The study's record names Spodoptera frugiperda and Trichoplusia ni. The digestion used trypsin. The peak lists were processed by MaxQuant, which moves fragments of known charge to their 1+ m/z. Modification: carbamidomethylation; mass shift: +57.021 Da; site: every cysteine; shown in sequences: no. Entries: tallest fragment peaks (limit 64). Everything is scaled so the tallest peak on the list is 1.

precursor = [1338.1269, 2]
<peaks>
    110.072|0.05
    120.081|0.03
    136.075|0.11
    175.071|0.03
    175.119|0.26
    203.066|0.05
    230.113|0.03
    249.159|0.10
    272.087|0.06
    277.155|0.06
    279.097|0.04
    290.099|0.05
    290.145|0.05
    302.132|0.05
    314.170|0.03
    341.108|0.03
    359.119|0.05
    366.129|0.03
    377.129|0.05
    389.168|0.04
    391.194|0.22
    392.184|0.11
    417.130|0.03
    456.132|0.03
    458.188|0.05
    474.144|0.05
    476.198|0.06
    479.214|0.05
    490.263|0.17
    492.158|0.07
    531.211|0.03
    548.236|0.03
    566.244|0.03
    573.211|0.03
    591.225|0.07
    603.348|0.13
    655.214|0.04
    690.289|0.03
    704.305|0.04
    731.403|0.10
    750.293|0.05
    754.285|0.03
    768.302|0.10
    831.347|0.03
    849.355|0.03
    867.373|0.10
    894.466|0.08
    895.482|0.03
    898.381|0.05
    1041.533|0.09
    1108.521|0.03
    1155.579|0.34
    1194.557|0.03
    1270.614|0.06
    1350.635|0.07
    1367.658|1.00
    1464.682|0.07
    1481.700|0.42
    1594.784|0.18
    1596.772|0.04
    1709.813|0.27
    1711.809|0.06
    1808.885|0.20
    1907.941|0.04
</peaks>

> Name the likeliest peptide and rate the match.
* LYDSSSDVVDLNPDNFYQLVTDR	99%

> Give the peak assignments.
y1 at 175.119, y2 at 290.145, y3 at 391.194, y4 at 490.263, y5 at 603.348, y6 at 731.403, y7 at 894.466, y8 at 1041.533, y9 at 1155.579, y10 at 1270.614, y11 at 1367.658, y12 at 1481.700, y13 at 1594.784, y14 at 1709.813, y15 at 1808.885, y16 at 1907.941, b2 at 277.155, b3 at 392.184, b4 at 479.214, b5 at 566.244, b7 at 768.302, b8 at 867.373, b11 at 1194.557, y11-NH3 at 1350.635, y12-NH3 at 1464.682, b5-H2O at 548.236, b7-H2O at 750.293, b8-H2O at 849.355, a2 at 249.159, internal-SS at 175.071, internal-DS at 203.066, internal-DSS-H2O at 272.087, internal-YD at 279.097, internal-DSS at 290.099, internal-SDV at 302.132, internal-DVV at 314.170, internal-YDS at 366.129, internal-DSSS at 377.129, internal-SSDV at 389.168, immonium F at 120.081, immonium Y at 136.075

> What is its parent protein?
protein disulfide-isomerase (LOC118275759, A0A9R0EZQ4, Spodoptera frugiperda), residues 19 to 41; the same sequence is also encoded elsewhere (other genes: 1).

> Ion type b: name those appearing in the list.
b2, b3, b4, b5, b7, b8 and b11.

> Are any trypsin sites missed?
No site was missed.

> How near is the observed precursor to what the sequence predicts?
Expected m/z 1338.1272; deviation -0.2 ppm.